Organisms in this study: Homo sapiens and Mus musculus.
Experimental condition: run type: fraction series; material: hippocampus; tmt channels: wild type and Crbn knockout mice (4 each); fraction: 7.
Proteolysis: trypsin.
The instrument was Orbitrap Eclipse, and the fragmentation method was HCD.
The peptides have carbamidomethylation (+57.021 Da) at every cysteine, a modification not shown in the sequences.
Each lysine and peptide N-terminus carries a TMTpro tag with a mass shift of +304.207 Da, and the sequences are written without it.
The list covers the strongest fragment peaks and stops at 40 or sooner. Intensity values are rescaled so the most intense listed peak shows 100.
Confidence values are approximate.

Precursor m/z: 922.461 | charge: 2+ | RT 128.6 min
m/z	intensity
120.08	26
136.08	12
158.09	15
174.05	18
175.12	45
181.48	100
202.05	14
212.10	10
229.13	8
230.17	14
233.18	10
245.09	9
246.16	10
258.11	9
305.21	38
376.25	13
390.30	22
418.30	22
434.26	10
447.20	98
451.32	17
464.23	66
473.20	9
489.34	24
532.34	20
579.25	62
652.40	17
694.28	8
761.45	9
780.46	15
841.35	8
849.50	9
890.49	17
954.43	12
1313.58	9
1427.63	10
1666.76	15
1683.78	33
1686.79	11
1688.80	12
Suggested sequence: LNTQEIFDDW[+31.9898]AR
Confidence in the match: fairly high, 90%
Mods: dioxidation on W10
Explained intensity: 57%
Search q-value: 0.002
Stretches of unproven order: T3-Q4
What each peak is: [(175.12, "y1"), (246.16, "y2"), (464.23, "y3"), (579.25, "y4"), (694.28, "y5"), (841.35, "y6"), (954.43, "y7"), (418.30, "b1"), (532.34, "b2"), (761.45, "b4"), (890.49, "b5"), (158.09, "y1-NH3"), (229.13, "y2-NH3"), (447.20, "y3-NH3"), (390.30, "a1"), (258.11, "QE internal"), (473.20, "NTQE internal"), (120.08, "imm. F"), (305.21, "cleaved tag")]